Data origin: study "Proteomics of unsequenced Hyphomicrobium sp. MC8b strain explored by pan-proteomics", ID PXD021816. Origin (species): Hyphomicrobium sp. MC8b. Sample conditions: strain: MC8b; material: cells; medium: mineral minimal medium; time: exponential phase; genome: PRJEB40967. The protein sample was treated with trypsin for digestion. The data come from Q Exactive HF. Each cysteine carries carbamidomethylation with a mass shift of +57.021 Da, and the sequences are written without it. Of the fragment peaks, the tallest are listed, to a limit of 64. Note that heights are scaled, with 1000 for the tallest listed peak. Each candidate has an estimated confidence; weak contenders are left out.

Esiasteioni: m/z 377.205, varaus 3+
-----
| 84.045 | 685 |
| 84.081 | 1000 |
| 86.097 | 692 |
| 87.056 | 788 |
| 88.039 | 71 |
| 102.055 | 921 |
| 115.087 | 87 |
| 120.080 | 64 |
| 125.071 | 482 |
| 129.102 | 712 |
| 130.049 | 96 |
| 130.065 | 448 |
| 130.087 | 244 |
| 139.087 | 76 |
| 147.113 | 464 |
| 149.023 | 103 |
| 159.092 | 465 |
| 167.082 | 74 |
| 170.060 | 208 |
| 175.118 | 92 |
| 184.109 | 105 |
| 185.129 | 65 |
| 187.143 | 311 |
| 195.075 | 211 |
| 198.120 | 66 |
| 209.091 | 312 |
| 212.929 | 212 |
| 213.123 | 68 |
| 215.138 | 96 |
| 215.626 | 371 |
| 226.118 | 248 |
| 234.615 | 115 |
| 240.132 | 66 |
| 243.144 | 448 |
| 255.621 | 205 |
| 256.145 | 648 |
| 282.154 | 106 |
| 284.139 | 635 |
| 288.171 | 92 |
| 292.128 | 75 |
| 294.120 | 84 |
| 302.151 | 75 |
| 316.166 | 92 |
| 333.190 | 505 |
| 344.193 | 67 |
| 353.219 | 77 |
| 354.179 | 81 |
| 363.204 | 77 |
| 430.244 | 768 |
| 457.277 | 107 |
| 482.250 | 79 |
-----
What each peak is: 84.045 [immonium E-H2O], 84.081 [immonium K-NH3], 86.097 [immonium L/I], 87.056 [a1], 102.055 [immonium E], 129.102 [y1-H2O], 130.087 [y1-NH3], 147.113 [y1], 159.092 [immonium W], 215.626 [y3²⁺], 226.118 [b2-NH3], 243.144 [b2], 316.166 [y2-NH3], 333.190 [y2], 344.193 [b3], 430.244 [y3], 457.277 [b4]
Peptide call: NKTLENPWK - 0.99
Molecular formula: C51H80N14O15; Calculated mass: 1128.5928 Da; Explained intensity: 60%; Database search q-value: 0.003